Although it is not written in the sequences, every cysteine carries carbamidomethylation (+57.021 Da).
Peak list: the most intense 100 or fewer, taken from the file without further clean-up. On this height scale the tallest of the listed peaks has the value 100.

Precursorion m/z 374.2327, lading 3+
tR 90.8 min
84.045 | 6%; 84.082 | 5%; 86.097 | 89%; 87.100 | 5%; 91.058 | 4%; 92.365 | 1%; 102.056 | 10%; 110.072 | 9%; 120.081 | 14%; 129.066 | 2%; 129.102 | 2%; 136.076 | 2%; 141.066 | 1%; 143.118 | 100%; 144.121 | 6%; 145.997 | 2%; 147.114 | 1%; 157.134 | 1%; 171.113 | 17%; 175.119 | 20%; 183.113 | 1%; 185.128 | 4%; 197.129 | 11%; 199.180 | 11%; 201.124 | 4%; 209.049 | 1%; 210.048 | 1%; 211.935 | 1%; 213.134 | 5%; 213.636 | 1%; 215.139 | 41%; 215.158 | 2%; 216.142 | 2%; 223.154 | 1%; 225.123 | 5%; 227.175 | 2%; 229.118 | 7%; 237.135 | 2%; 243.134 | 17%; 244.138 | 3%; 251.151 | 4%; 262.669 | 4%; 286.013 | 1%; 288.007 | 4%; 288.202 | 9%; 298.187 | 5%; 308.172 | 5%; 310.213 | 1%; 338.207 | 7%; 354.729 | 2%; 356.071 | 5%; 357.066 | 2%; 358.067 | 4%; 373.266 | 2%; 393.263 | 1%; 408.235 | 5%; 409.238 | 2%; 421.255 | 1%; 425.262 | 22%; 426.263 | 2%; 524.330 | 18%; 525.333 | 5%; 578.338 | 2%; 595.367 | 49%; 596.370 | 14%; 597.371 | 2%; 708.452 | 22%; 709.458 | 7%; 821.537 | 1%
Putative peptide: AVELIAVHLR, 99%
Monoisotopic mass: 1119.6764 Da
Neutral mass: 1119.676 Da
Ion assignments:
- immonium E-H2O, 84.045
- immonium L/I, 86.097
- immonium L/I isotope, 87.100
- immonium E, 102.056
- immonium H, 110.072
- a2, 143.118
- a2 isotope, 144.121
- internal IA-CO, 157.134
- b2, 171.113
- y1, 175.119
- internal IA, 185.128
- internal LI-CO, 199.180
- internal VE-CO, 201.124
- y3^2+, 213.134
- y3^2+ isotope, 213.636
- internal EL-CO, 215.139
- internal EL-CO isotope, 216.142
- internal HL-CO, 223.154
- internal EL-H2O, 225.123
- internal LI, 227.175
- internal VE, 229.118
- internal VH, 237.135
- internal EL, 243.134
- internal EL isotope, 244.138
- internal HL, 251.151
- y4^2+, 262.669
- y2, 288.202
- y5^2+, 298.187
- internal AVH, 308.172
- y6^2+, 354.729
- y3-NH3, 408.235
- y3-NH3 isotope, 409.238
- internal IAVH, 421.255
- y3, 425.262
- y3 isotope, 426.263
- y4, 524.330
- y4 isotope, 525.333
- y5-NH3, 578.338
- y5, 595.367
- y5 isotope, 596.370
- y5 2nd isotope, 597.371
- y6, 708.452
- y6 isotope, 709.458
- y7, 821.537

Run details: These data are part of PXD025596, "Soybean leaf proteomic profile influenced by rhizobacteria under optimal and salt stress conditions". Biological source: Glycine max. Experimental condition: material: leaf; setting: growth chamber, vermiculite; time: 28 days after planting. Digested with trypsin. Data were collected on Q Exactive HF.